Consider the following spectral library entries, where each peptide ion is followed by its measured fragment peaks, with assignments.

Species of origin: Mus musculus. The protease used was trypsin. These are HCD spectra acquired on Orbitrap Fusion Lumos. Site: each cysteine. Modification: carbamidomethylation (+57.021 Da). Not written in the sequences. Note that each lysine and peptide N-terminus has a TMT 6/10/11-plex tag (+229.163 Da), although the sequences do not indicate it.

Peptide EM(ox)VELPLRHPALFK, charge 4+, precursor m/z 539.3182
120.081 9 Imm-F
141.102 9 int(PA-CO)
169.097 14 int(PA)
178.200 12
230.170 22 cleaved tag
257.165 12
359.213 23 b1
367.245 14 int(PLR)
376.275 49 y1
442.250 13 b2-CH4SO
504.304 12 int(PLRH)
506.248 48 b2
523.344 85 y2
541.318 14 b3-CH4SO
575.345 29
577.321 14 a3
605.316 40 b3
607.344 42 b8^2
629.877 19
636.428 68 y3
642.366 8
643.874 26
654.411 100 y9^2
661.876 11
670.361 43 b4-CH4SO
672.394 12 int(PLRHPA)
675.873 41 b9^2
681.449 8
707.465 27 y4
710.953 20 y10^2
727.918 8
734.359 52 b4
752.486 7
775.474 8 y11^2
783.445 14 b5-CH4SO
804.517 27 y5
847.442 12 b5
941.575 7 y6
1149.687 12 b8-CH4SO
1153.696 9
Confidence: 99%

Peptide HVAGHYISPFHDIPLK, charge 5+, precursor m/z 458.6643
136.076 30 Imm-Y
167.093 11
170.121 6
183.149 5
230.170 24 cleaved tag
249.160 5
253.093 23 int(HD)
293.710 7 y3^2
327.194 5
339.235 5 a1
352.214 74
359.533 6
365.537 7 b8^3
366.212 61 b5^2
367.229 28 b1
376.276 100 y1
400.162 7 int(FHD)
433.746 20
447.743 39 b6^2
466.298 14 b2
489.360 43 y2
490.288 5
497.215 20 int(PFHD)
504.285 13 b7^2
530.939 24 b12^3
537.335 27 b3
538.796 41 b8-H2O^2
547.802 32 b8^2
584.247 22
586.413 57 y3
594.357 56 b4
596.328 9 b9^2
655.864 11
669.862 13 b10^2
697.331 8
703.420 6 a5
731.415 22 b5
860.394 8
894.478 7 b6
1007.562 5 b7
Confidence: 99%

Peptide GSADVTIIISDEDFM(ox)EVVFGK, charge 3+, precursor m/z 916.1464
120.081 26 Imm-F
136.076 18
138.055 42
168.065 14
169.133 11
175.119 6
178.201 53
178.207 11
182.081 6
186.076 6
204.086 18
219.149 6
230.170 32 cleaved tag
280.684 7
290.087 11
366.139 8
376.276 62 y1
433.297 22 y2
435.219 15
463.308 24
491.761 9
513.335 8
560.288 15 b4
560.361 100
580.366 28 y3
641.334 10
659.357 9 b5
673.445 14
679.433 20 y4
727.456 7
734.236 8
742.392 12 b6-H2O
760.404 24 b6
778.501 6 y5
788.472 15
873.487 30 b7
887.541 6
986.572 22 b8
1034.608 7
1099.656 8 b9
Confidence: 99%

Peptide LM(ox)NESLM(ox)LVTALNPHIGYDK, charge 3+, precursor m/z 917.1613
178.200 9
207.124 11 int(PH-CO)
223.155 6
230.170 25 cleaved tag
235.119 32 int(PH)
296.197 6
315.260 6 a1
376.276 37 y1
458.245 12
467.250 6
481.270 12 y6^2
491.303 13 y2
508.769 10
529.796 10 y7^2
540.768 20
654.367 11 y3
656.364 6
669.377 6 b4-CH4SO
711.388 100 y4
733.377 10 b4
756.410 11 b5-CH4SO
802.397 10 b5-H2O
820.408 20 b5
824.472 66 y5
869.493 15 b6-CH4SO
891.496 8
933.492 37 b6
952.530 13
961.531 22 y6
1016.528 27 b7-CH4SO
1058.584 47 y7
1065.615 10
1080.527 30 b7
1129.612 16 b8-CH4SO
1164.683 9
1172.626 6 y8
1193.610 8 b8
1194.612 8 b8 M+1
1228.682 9 b9-CH4SO
1285.710 6 y9
Confidence: 99%

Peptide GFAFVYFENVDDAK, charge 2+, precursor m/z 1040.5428
120.081 10 Imm-F
136.076 9 Imm-Y
159.092 8
175.119 15
178.198 22
178.204 100
230.170 63 cleaved tag
287.192 15 b1
344.172 12
376.276 31 y1
406.266 15 a2
434.260 26 b2
447.313 55 y2
473.330 7
477.303 9 a3
505.298 36 b3
562.340 20 y3
567.242 8
624.371 22 a4
647.429 12
652.367 71 b4
677.367 14 y4
687.902 12
701.410 37
723.439 12 a5
751.435 48 b5
776.434 8 y5
825.477 7
886.505 10 a6
890.480 13 y6
914.498 27 b6
1061.568 11 b7
1166.590 15 y8
1190.611 15 b8
1304.653 13 b9
1329.652 20 y9
1428.718 9 y10
1575.790 6 y11
1633.755 6
1924.960 7
Confidence: 99%